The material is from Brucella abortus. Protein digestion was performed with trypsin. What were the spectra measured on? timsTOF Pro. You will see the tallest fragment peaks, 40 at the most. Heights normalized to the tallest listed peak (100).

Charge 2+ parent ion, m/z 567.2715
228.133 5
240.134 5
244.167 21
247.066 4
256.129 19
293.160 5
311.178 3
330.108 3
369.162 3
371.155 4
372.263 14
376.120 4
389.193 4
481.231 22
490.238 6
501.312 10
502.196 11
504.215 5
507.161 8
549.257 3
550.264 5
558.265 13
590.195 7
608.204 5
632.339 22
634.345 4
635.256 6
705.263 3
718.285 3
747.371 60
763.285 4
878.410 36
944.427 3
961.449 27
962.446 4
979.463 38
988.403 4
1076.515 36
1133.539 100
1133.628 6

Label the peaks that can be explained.
1133.54,precursor
747.37,y6
979.46,y8
1076.52,y9
878.41,y7
961.45,y8-H2O
481.23,y8-H2O 2+
632.34,y5
244.17,y2
256.13,b3
372.26,y3
558.27,precursor-H2O 2+
502.20,b5
501.31,y4
507.16,internal-MDME
490.24,y8 2+
504.22,internal-DMEK
228.13,a3
962.45,y8-NH3
376.12,internal-DME
369.16,b4-H2O
705.26,internal-PTMDME

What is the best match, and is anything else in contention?
- GPTMDMEKPK (99%)

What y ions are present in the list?
y2, y3, y4, y5, y6, y7, y8 and y9.

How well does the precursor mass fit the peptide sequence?
+2.5 ppm, based on a calculated m/z of 567.2701.

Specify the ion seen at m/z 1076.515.
For m/z 1076.515, the assignment is y9: the last 9 residues (PTMDMEKPK), charge 1+.